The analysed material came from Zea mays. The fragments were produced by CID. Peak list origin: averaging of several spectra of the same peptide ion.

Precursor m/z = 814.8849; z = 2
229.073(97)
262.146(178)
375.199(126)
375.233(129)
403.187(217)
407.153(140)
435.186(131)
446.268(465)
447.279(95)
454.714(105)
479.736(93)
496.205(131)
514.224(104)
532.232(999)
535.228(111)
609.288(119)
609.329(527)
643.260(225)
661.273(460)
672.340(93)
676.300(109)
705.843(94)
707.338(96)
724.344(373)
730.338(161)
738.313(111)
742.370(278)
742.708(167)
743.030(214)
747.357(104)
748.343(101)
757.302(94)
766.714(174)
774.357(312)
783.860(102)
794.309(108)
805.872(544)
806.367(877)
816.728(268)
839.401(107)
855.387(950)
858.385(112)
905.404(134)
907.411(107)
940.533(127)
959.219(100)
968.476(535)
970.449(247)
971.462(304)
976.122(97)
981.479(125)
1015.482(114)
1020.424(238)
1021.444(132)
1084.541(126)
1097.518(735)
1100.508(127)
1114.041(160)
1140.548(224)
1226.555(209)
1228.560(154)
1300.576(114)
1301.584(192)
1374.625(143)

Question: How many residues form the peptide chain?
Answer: It has 14 residues.

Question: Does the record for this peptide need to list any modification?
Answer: Modifications to report: none.

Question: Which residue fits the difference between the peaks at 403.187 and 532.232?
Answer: The separation is 129.045, consistent with glutamate (E) at residue mass 129.043.

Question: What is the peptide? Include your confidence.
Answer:
- PGTFEELMDYAISR (prob. 99%)

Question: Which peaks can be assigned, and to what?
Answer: 262.146 y2 | 375.199 a4 | 375.233 y3 | 403.187 b4 | 435.186 internal-GTFE | 446.268 y4 | 447.279 y4 iso1 | 514.224 b5-H2O | 532.232 b5 | 609.329 y5 | 643.260 b6-H2O | 661.273 b6 | 707.338 y6-NH3 | 724.344 y6 | 774.357 b7 | 805.872 precursor-H2O^2 | 806.367 precursor-NH3^2 | 855.387 y7 | 905.404 b8 | 968.476 y8 | 1020.424 b9 | 1021.444 b9 iso1 | 1097.518 y9 | 1226.555 y10

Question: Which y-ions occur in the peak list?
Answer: y2, y3, y4, y5, y6, y7, y8, y9 and y10.